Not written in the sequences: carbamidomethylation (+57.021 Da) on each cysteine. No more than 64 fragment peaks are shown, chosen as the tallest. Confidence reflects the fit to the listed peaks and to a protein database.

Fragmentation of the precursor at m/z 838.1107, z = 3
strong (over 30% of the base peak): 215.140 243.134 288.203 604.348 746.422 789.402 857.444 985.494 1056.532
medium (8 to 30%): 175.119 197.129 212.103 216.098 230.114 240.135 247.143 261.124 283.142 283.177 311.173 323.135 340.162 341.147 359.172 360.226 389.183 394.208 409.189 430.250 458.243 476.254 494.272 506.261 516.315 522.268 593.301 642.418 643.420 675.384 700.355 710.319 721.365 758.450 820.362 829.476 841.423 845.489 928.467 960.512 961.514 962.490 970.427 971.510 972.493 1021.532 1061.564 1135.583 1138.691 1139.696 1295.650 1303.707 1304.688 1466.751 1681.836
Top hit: LEAGTVFINTYNKTDVAAPFGGVK - 0.99
Mods: none | Molecular formula: C115H178N28O35 | Matched intensity: 46% | Precursor neutral mass: 2511.310 Da | Stretches of unproven order: L1-E2, A3-V6, F7-I8, N9-T10, N12-K13, P19-F20, G21-K24
Matched peaks:
360.23 y4
604.35 y6
675.38 y7
746.42 y8
845.49 y9
960.51 y10
1061.56 y11
1303.71 y13
1466.75 y14
1681.84 y16
841.42 y16^2
971.51 y18^2
1135.58 y22^2
243.13 b2
962.49 y18-H2O^2
700.36 b7-H2O
928.47 b9-NH3
215.14 a2
212.10 internal AGT-H2O
230.11 internal AGT
240.14 internal AAP
359.17 internal PFGG
458.24 internal PFGGV
476.25 internal FINT

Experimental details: Proteins were digested with trypsin. Instrument: Q Exactive.